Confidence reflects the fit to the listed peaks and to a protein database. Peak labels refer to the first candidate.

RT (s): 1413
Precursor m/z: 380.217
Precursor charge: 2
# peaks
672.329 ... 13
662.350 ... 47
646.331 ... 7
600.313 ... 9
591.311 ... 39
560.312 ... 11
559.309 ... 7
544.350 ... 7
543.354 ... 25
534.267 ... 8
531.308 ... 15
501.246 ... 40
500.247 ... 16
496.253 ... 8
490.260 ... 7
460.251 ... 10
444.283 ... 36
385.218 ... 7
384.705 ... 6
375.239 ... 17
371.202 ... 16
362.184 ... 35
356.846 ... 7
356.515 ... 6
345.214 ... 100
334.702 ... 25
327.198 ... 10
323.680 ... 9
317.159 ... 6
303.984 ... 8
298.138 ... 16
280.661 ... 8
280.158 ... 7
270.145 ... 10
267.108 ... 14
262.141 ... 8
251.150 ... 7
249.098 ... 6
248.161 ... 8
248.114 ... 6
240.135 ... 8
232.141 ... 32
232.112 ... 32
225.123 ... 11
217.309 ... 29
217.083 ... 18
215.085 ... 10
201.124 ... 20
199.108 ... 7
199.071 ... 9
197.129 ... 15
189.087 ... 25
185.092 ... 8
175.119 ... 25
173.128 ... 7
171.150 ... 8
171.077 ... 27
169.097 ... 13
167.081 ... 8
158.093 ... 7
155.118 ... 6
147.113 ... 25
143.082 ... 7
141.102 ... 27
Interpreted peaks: y1 = 147.113 | y2 = 248.161 | y3 = 345.214 | y4 = 444.283 | y5 = 559.309 | y5++ = 280.158 | b2 = 201.124 | b3-H2O = 298.138 | a2 = 173.128
Leading candidate: LSDVPTK (confidence 99%)
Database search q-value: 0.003; From protein: Cleavage and polyadenylation specificity factor subunit 2 (CPSF2, Q10568); Measured neutral mass: 758.419 Da; Peptide ends: one end was not made by the enzyme; Order taken from the database: L1-S2

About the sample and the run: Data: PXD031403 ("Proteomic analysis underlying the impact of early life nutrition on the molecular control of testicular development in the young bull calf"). The sample derives from Bos taurus. Testis tissue homogenized, digested with PreOmics iST kit; label-free DDA on Q Exactive HF-X with M-Class UPLC, C18 column, 85 min gradient. Recorded for this sample: material: testes parenchyma. enzyme=trypsin. Fragmentation: HCD.